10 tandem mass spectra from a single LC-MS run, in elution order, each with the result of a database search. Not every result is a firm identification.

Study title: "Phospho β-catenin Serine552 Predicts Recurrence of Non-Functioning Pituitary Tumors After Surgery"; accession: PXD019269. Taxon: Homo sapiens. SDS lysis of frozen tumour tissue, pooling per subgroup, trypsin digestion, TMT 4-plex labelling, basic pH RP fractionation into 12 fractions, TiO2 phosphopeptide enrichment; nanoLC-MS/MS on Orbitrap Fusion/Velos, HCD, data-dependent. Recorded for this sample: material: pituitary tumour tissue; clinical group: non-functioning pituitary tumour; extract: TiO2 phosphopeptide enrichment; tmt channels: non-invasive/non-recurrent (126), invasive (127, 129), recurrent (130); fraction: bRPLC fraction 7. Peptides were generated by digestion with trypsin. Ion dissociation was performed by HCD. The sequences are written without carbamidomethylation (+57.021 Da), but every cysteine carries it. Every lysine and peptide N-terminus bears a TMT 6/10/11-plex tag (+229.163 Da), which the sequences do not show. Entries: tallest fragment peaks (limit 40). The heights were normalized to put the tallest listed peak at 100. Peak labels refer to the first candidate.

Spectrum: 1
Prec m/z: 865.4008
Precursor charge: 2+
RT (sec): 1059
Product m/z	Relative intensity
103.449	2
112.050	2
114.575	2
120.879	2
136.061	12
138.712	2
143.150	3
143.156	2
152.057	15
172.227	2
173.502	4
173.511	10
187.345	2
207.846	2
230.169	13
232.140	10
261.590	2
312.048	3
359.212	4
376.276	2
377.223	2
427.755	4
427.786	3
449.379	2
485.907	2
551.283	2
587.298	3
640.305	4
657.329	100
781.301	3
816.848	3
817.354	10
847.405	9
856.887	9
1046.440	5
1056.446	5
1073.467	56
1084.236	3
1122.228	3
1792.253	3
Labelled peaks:
232.140	y2 +GR
657.329	y6
359.212	b1 +E
587.298	b4 +GGN
1073.467	b9
640.305	y6-NH3
1056.446	b9-NH3
856.887	prec-NH3(2+)
230.169	cleaved tag
Peptide call: EGGNQGEGDPQAEGR
Match probability: 0.55
Could also be: none close

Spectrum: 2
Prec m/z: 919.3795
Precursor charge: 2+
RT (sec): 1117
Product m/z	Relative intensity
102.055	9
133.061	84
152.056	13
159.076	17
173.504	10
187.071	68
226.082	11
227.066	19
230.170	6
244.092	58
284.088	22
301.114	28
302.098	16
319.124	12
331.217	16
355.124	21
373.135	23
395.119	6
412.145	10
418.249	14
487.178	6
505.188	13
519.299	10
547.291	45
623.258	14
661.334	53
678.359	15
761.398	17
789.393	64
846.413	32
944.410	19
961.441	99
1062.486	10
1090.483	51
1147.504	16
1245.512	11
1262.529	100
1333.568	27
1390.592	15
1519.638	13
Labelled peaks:
133.061	y1 +N
319.124	y3 +GE
505.188	y5 +GE
331.217	b1 +T
418.249	b2 +S
547.291	b3 +E
661.334	b4 +N
789.393	b5 +Q
846.413	b6 +G
961.441	b7 +D
1090.483	b8 +E
1147.504	b9 +G
1262.529	b10 +D
1333.568	b11 +A
1390.592	b12 +G
1519.638	b13 +E
244.092	y2-H2O
301.114	y3-H2O
302.098	y3-NH3
487.178	y5-H2O
944.410	b7-NH3
1245.512	b10-NH3
519.299	a3
761.398	a5
1062.486	a8
159.076	int. EG-CO
187.071	int. EG
373.135	int. EGDA
102.055	imm E
230.170	cleaved tag
Peptide call: TSENQGDEGDAGEGEN
Match probability: 0.99
Could also be: none close
Mods: only the fixed ones | Molecular formula: C67[13C]4H109N20[15N]O36 | Cleavage: one end was not made by the enzyme

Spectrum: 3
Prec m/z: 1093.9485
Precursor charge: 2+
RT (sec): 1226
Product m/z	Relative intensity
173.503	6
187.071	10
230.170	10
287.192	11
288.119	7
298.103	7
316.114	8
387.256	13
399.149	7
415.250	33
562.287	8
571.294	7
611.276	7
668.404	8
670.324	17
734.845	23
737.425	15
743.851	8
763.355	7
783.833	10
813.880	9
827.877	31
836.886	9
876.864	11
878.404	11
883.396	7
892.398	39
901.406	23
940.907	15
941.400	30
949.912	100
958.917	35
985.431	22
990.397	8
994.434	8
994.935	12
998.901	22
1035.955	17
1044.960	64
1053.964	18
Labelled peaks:
287.192	b1 +G
415.250	b2 +Q
668.404	b4 +PR
611.276	b8(2+)
783.833	b11(2+) +SEE
876.864	b13(2+) +GE
998.901	b15(2+) +ED
288.119	y3-H2O
737.425	b5-H3PO4
562.287	b8-H3PO4(2+)
670.324	b10-H3PO4(2+)
734.845	b11-H3PO4(2+)
763.355	b12-H3PO4(2+)
827.877	b13-H3PO4(2+)
892.398	b14-H3PO4(2+)
949.912	b15-H3PO4(2+)
990.397	b15-NH3(2+)
985.431	b16-H3PO4(2+)
387.256	a2
1044.960	prec-H3PO4(2+)
187.071	int. EG
298.103	int. EEG-H2O
316.114	int. EEG
230.170	cleaved tag
Peptide call: GQPRS[Phospho]QEESEEGEEDAT
Match probability: 0.95
Could also be: none close
Mods: phosphorylation on S5 | Molecular formula: C80[13C]4H133N23[15N]O42P | Cleavage: one end was not made by the enzyme

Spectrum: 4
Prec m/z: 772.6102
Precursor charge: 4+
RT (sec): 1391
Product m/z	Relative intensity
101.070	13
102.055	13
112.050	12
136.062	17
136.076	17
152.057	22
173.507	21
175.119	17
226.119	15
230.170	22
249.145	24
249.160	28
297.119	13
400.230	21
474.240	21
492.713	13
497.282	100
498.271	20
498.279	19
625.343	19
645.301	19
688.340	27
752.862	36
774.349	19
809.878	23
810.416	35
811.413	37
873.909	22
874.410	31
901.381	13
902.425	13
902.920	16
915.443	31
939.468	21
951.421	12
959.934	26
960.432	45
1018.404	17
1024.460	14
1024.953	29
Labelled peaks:
175.119	y1 +R
400.230	y3 +PQ
497.282	y4 +P
249.145	y4(2+)
625.343	y5 +Q
810.416	y7 +GQ
939.468	y8 +Q[Deamidated]
474.240	b2 +ED
645.301	b4 +GN
774.349	b5 +E
1018.404	b7 +ED
688.340	b8(2+) +K
752.862	b9(2+) +E
809.878	b10(2+) +N
873.909	b11(2+) +Q
902.425	b12(2+) +G
959.934	b13(2+) +D
1024.460	b14(2+) +E
951.421	b13-NH3(2+)
226.119	int. QP
101.070	imm Q
102.055	imm E
230.170	cleaved tag
811.413	y7+i
874.410	b11(2+)+i
902.920	b12(2+)+i
960.432	b13(2+)+i
1024.953	b14(2+)+i
Peptide call: EDGNEEDKENQGDETQ[Deamidated]GQQPPQR
Match probability: 0.50
Could also be: EDGNEEDKENQGDETQGQ[Deamidated]QPPQR, probability 0.30; EDGNEEDKENQGDETQGQQPPQR isolated at M+1, probability 0.15

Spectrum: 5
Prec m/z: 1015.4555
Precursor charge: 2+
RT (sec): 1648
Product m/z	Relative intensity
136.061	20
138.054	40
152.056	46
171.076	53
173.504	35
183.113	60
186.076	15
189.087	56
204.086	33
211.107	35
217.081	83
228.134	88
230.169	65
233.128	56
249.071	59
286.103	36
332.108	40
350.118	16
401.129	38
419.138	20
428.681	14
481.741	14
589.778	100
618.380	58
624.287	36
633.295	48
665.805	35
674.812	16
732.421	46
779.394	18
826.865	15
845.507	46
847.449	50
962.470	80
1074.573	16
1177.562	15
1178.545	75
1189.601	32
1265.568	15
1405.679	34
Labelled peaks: no assignments
Peptide call: unknown

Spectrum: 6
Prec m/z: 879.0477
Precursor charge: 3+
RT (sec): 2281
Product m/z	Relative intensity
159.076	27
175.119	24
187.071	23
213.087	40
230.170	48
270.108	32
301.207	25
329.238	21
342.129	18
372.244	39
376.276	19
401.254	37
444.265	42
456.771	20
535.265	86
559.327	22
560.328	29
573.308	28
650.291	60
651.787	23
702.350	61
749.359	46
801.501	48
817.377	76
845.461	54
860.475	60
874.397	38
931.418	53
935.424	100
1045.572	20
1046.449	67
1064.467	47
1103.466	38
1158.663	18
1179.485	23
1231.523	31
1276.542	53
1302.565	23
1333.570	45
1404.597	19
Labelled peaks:
175.119	y1 +R
535.265	y4 +SCL
650.291	y5 +D
749.359	y6 +V
935.424	y8 +GE
1064.467	y9 +E
1179.485	y10 +D
1276.542	y11 +P
1333.570	y12 +G
1404.597	y13 +A
329.238	b1 +V
444.265	b2 +D
573.308	b3 +E
702.350	b4 +E
817.377	b5 +D
874.397	b6 +G
931.418	b7 +G
1046.449	b8 +D
1103.466	b9 +G
1231.523	b10 +Q
1302.565	b11 +A
159.076	int. EG-CO
187.071	int. EG
213.087	int. PD
270.108	int. GPD
342.129	int. PDE
230.170	cleaved tag
Peptide call: VDEEDGGDGQAGPDEGEVDSCLR
Match probability: 0.99
Could also be: none close
Mods: only the fixed ones | Molecular formula: C101[13C]4H164N29[15N]O47S | Cleavage: one end was not made by the enzyme

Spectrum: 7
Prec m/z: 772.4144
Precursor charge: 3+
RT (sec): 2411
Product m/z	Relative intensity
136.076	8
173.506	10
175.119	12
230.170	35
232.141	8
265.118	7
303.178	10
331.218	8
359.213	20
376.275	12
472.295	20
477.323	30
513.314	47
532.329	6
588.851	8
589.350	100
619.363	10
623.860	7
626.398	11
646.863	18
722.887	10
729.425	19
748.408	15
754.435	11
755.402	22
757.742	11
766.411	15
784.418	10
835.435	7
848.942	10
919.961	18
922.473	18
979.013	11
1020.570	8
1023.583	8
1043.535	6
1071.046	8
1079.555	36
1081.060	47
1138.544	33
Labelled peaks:
376.275	y1 +K
477.323	y2 +T
532.329	y5(2+) +NKD
589.350	y6(2+) +N
646.863	y7(2+) +N[Deamidated]
784.418	y10(2+) +SST
848.942	y11(2+) +E
979.013	y13(2+) +LF
359.213	b1 +E
472.295	b2 +L
619.363	b3 +F
748.408	b4 +E
835.435	b5 +S
922.473	b6 +S
1138.544	b8 +TN[Deamidated]
919.961	b12(2+)
331.218	a1
766.411	prec-H2O(3+)
230.170	cleaved tag
Peptide call: ELFESSTN[Deamidated]NNKDTK
Match probability: 0.95
Could also be: none close
Mods: deamidation on N8 | Molecular formula: C91[13C]12H166N21[15N]3O35

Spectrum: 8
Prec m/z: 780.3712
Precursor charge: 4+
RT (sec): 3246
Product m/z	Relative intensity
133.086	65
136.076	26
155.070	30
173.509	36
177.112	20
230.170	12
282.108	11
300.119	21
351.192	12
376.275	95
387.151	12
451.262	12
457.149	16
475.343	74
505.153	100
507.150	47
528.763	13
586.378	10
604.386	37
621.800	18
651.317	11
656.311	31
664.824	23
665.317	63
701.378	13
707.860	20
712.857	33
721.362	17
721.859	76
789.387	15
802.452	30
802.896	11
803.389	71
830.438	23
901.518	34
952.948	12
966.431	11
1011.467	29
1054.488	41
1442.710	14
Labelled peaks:
376.275	y1 +K
475.343	y2 +V
604.386	y3 +E
701.378	b4
351.192	b4(2+)
528.763	b7(2+) +EPQ[Deamidated]
621.800	b8(2+) +W
665.317	b9(2+) +S
1442.710	b10 +L
721.859	b10(2+)
803.389	b11(2+) +Y
952.948	b14(2+) +PSD
586.378	y3-H2O
802.452	y5-H3PO4
901.518	y6-H3PO4
451.262	y6-H3PO4(2+)
656.311	b9-H2O(2+)
712.857	b10-H2O(2+)
282.108	int. PSD-H2O
300.119	int. PSD
387.151	int. PSDS
136.076	imm Y
230.170	cleaved tag
Peptide call: ERADEPQ[Deamidated]WSLYPSDSQVS[Phospho]EEVK
Match probability: 0.90
Could also be: none close
Mods: deamidation on Q7 and phosphorylation on S18 | Molecular formula: C127[13C]8H207N30[15N]2O50P

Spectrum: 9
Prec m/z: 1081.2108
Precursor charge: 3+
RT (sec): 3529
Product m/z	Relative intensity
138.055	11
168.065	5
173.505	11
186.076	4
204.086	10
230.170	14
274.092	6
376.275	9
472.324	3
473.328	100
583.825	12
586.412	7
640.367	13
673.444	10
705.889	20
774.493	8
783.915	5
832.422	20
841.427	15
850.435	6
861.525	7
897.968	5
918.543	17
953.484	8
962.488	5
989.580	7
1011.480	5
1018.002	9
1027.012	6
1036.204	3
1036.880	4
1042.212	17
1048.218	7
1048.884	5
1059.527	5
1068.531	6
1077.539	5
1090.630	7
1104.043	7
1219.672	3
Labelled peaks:
376.275	y1 +K
473.328	y2 +P
586.412	y3 +I
673.444	y4 +S
774.493	y5 +T
861.525	y6 +S
918.543	y7 +G
989.580	y8 +A
1090.630	y9 +T
1219.672	y10 +E
583.825	b6(2+)
640.367	b7(2+) +L
705.889	b8(2+) +M
1011.480	b13(2+)
783.915	b10-H3PO4(2+)
841.427	b11-H3PO4(2+)
897.968	b12-H3PO4(2+)
962.488	b13-H3PO4(2+)
1027.012	b14-H3PO4(2+)
1077.539	b15-H3PO4(2+)
1048.218	prec-H3PO4(3+)
230.170	cleaved tag
Peptide call: SFSKEELMSS[Phospho]DLEETAGSTSIPK isolated at M+1
Match probability: 0.65
Could also be: SFSKEELMS[Phospho]SDLEETAGSTSIPK isolated at M+1, probability 0.30
Same sequence; the site is what is uncertain.

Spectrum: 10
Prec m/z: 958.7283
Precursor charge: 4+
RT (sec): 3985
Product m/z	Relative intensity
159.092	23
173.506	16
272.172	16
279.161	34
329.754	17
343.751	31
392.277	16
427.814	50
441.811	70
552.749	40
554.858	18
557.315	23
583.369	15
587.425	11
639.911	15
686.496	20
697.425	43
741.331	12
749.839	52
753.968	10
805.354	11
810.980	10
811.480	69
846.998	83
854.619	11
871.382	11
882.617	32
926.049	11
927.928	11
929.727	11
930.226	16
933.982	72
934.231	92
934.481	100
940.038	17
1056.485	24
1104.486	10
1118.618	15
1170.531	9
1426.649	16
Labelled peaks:
272.172	y2 +PR
557.315	y4 +ER
279.161	y4(2+)
1104.486	y9
552.749	y9(2+)
587.425	b1 +K
686.496	b2 +V
343.751	b2(2+)
392.277	b3(2+) +P
882.617	b4 +V
441.811	b4(2+)
554.858	b6(2+) +PE
583.369	b7(2+) +G
639.911	b8(2+) +L
697.425	b9(2+) +D
753.968	b10(2+) +L
811.480	b11(2+) +D
846.998	b12(2+) +A
940.038	b13(2+) +W
871.382	y7-NH3
749.839	y13-H3PO4(2+)
927.928	y16-H3PO4(2+)
1056.485	y18-H3PO4(2+)
1170.531	y20-H3PO4(2+)
854.619	a4
933.982	prec-H3PO4(4+)
159.092	imm W
934.231	prec-H3PO4(4+)+i
934.481	prec-H3PO4(4+)+2i
Peptide call: KVPVPEGLDLDAWINEPLS[Phospho]DSESEDERPR isolated at M+1
Match probability: 0.98
Could also be: none close
Mods: phosphorylation on S19 | Molecular formula: C158[13C]8H263N40[15N]2O59P